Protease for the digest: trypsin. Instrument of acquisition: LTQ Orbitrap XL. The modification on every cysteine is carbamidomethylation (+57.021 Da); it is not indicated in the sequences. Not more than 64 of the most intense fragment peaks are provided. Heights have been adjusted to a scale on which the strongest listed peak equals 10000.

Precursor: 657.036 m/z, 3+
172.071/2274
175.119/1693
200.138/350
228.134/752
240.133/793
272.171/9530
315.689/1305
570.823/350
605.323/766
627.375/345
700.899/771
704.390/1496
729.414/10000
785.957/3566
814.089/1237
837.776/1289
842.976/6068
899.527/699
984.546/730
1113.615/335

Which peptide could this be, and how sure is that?
GNINLGFIRPVENIGSLR (0.99)

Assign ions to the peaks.
y1 (175.12) | y9 (984.55) | y10^2+ (570.82) | y11^2+ (627.38) | y12^2+ (700.90) | y13^2+ (729.41) | y14^2+ (785.96) | y15^2+ (842.98) | y16^2+ (899.53) | b2 (172.07) | int NI-CO (200.14) | int NI (228.13)